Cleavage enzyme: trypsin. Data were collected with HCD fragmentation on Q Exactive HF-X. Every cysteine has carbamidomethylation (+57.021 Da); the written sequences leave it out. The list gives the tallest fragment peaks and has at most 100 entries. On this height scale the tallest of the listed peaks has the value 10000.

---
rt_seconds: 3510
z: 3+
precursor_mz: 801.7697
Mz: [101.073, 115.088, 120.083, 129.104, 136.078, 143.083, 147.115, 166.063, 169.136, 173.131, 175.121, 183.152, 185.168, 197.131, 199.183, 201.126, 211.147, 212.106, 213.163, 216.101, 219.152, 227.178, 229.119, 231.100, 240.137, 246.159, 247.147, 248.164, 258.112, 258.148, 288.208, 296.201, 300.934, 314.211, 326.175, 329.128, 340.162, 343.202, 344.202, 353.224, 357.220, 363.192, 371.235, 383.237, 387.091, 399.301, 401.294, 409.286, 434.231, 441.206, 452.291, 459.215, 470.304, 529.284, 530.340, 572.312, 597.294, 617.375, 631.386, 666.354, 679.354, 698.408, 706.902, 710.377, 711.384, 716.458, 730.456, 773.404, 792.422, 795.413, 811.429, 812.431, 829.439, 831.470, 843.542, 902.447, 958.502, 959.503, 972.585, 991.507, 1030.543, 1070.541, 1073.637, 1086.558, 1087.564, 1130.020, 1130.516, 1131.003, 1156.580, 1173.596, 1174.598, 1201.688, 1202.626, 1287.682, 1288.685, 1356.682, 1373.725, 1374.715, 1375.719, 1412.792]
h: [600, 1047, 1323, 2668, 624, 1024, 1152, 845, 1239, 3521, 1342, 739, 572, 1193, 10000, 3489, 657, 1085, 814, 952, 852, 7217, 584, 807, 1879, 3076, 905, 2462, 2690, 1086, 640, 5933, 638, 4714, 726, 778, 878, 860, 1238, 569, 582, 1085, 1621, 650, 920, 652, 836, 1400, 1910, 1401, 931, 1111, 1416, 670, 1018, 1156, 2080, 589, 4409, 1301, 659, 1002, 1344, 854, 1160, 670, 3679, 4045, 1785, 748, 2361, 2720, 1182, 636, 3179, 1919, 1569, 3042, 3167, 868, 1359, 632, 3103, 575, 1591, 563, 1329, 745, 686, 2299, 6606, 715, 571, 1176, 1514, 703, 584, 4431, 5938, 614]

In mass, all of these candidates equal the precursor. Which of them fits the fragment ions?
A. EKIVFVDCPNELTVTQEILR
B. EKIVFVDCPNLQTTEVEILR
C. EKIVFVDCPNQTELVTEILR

Chosen: C (EKIVFVDCPNQTELVTEILR). For the b and y ions, the match counts are 13 for A, 13 for B and 18 for C.

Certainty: almost certain
Annotation:
y(5): 631.386
y(6): 730.456
y(7): 843.542
y(8): 972.585
y(9): 1073.637
b(2)-H2O: 240.137
b(3): 371.235
y(16)-H2O^2: 958.502
b(4): 470.304
y(12)^2: 706.902
y(1): 175.121
imm. F: 120.083
b(2): 258.148
y(4): 530.340
b(4)-H2O: 452.291
b(8): 991.507
y(3): 401.294
y(10): 1201.688
y(2): 288.208
b(7): 831.470
b(9)-H2O: 1070.541
y(12): 1412.792
imm. Q: 101.073
b(5): 617.375
y(6)-NH3^2: 357.220
b(3)-H2O: 353.224
Likely co-fragmented peptide: ILSISQFTLYADTK/2 at m/z 800.45, with y(1) 147.115, b(2) 227.178, y(2) 248.164, b(3) 314.211, y(3) 363.192, y(4) 434.231, y(5) 597.294, y(6) 710.377, y(7) 811.429, y(9) 1086.558, y(10) 1173.596